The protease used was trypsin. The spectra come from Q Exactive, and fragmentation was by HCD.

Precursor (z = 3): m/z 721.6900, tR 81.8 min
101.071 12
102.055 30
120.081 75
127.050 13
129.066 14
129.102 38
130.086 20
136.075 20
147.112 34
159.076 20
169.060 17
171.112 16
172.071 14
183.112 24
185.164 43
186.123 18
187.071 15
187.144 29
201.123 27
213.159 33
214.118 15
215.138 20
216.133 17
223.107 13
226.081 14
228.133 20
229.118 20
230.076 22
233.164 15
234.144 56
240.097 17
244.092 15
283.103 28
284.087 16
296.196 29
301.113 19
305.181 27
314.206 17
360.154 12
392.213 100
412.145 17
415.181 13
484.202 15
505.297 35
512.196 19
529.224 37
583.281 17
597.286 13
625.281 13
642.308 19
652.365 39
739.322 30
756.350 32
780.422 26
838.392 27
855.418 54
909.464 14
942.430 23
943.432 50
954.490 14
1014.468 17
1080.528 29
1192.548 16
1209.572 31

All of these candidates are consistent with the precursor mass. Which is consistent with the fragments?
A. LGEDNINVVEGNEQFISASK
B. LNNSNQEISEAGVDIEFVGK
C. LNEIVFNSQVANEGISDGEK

Answer: A, LGEDNINVVEGNEQFISASK.

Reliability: firm, 99%
Peaks accounted for:
| m/z | ion |
|---|---|
| 147.112 | y1 |
| 234.144 | y2 |
| 305.181 | y3 |
| 392.213 | y4 |
| 505.297 | y5 |
| 652.365 | y6 |
| 780.422 | y7 |
| 909.464 | y8 |
| 1080.528 | y10 |
| 1209.572 | y11 |
| 171.112 | b2 |
| 415.181 | b4 |
| 529.224 | b5 |
| 642.308 | b6 |
| 756.350 | b7 |
| 855.418 | b8 |
| 954.490 | b9 |
| 129.102 | y1-H2O |
| 130.086 | y1-NH3 |
| 216.133 | y2-H2O |
| 1192.548 | y11-NH3 |
| 512.196 | b5-NH3 |
| 625.281 | b6-NH3 |
| 739.322 | b7-NH3 |
| 838.392 | b8-NH3 |
| 159.076 | SA internal |
| 169.060 | GE-H2O internal |
| 172.071 | GN internal |
| 183.112 | IS-H2O internal |
| 186.123 | NV-CO internal |
| 187.071 | GE internal |
| 201.123 | IS internal |
| 214.118 | NV internal |
| 226.081 | NE-H2O internal |
| 228.133 | NI internal |
| 229.118 | VE internal |
| 230.076 | DN internal |
| 244.092 | NE internal |
| 283.103 | EGN-H2O internal |
| 301.113 | EGN internal |
| 101.071 | Q immonium |
| 102.055 | E immonium |
| 120.081 | F immonium |